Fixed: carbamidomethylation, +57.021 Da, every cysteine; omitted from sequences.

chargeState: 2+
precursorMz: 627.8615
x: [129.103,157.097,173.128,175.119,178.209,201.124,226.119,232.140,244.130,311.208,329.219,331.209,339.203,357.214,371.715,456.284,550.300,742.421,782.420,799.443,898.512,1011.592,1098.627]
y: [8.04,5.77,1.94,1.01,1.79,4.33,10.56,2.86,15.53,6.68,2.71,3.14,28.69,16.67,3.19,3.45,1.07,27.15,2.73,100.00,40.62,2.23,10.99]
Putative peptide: [Carbamyl]-ISLVGPNSIVGR (85%)
Mass error: -0.6 ppm; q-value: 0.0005; Protein match: Superoxide dismutase [Cu-Zn] (LOC113505811, A0A7E5WV88); Position in protein: 104-115; Protein's organism: Trichoplusia ni; Precursor neutral mass: 1253.708 Da
Peaks accounted for:
| m/z | ion |
|---|---|
| 129.103 | a1 |
| 157.097 | b1 |
| 173.128 | int SL-CO |
| 175.119 | y1 |
| 201.124 | int SL |
| 226.119 | b2-H2O |
| 232.140 | y2 |
| 244.130 | b2 |
| 329.219 | a3 |
| 331.209 | y3 |
| 339.203 | b3-H2O |
| 357.214 | b3 |
| 371.715 | y7(2+) |
| 456.284 | b4 |
| 742.421 | y7 |
| 782.420 | y8-NH3 |
| 799.443 | y8 |
| 898.512 | y9 |
| 1011.592 | y10 |
| 1098.627 | y11 |

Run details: Organisms in this study: Spodoptera frugiperda and Trichoplusia ni. Digested with trypsin. Processing: isotope clusters collapsed and converted to charge 1; other peaks left as measured.